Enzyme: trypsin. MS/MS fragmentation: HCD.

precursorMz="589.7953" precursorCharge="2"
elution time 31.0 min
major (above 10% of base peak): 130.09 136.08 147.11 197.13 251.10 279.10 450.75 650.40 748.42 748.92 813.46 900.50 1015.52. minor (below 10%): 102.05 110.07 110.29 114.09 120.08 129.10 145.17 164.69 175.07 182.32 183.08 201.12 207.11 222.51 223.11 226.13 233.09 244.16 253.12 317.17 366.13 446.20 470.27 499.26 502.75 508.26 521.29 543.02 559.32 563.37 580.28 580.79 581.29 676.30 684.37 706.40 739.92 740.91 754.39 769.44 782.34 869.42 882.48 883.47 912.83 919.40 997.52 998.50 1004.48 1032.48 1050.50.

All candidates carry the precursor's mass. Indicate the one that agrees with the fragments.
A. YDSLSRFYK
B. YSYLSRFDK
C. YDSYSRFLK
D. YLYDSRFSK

YDSYSRFLK, labeled C. Looking at matched b and y ions, we get 10 for A, 5 for B, 12 for C and 4 for D.

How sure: very high
Peak labels: 120.08 -> Imm-F | 129.10 -> y1-H2O+ | 130.09 -> y1-NH3+ | 136.08 -> Imm-Y | 147.11 -> y1+ | 251.10 -> a2+ | 279.10 -> b2+ | 366.13 -> b3+ | 450.75 -> y7++ | 499.26 -> y8-H2O++ | 508.26 -> y8++ | 563.37 -> y4+ | 580.79 -> p-H2O++ | 581.29 -> p-H2O++ 13C | 650.40 -> y5+ | 813.46 -> y6+ | 882.48 -> y7-H2O+ | 883.47 -> y7-NH3+ | 900.50 -> y7+ | 919.40 -> b7+ | 997.52 -> y8-H2O+ | 998.50 -> y8-NH3+ | 1004.48 -> a8+ | 1015.52 -> y8+ | 1032.48 -> b8+